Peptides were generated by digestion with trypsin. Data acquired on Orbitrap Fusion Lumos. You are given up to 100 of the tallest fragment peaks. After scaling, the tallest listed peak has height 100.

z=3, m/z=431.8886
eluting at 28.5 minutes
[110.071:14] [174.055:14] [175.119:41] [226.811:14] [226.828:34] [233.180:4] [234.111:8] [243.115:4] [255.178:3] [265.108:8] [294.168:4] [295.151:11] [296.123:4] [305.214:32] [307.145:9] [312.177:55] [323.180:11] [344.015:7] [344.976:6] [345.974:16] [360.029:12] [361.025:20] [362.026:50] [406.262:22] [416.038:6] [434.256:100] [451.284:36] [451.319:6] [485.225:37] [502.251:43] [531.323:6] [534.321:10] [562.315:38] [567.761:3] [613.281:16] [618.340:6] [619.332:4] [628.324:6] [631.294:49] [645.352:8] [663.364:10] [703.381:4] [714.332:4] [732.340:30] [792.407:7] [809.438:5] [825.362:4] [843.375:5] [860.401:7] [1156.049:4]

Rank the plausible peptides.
{"(+304.21)-EQTEW(+3.99)HR": "90%"}

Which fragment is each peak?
{"175.12": "y1 +R", "312.18": "y2 +H", "502.25": "y3 +W(+3.99)", "631.29": "y4 +E", "732.34": "y5 +T", "860.40": "y6 +Q", "434.26": "b1 +(+304.21)-E", "562.32": "b2 +Q", "663.36": "b3 +T", "792.41": "b4 +E", "294.17": "y2-H2O", "295.15": "y2-NH3", "485.23": "y3-NH3", "243.12": "y3-NH3++", "613.28": "y4-H2O", "307.15": "y4-H2O++", "714.33": "y5-H2O", "843.38": "y6-NH3", "645.35": "b3-H2O", "406.26": "a1", "534.32": "a2", "110.07": "imm. H", "305.21": "cleaved tag"}

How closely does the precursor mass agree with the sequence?
The mass error is +0.4 ppm, as the calculated m/z is 431.8884.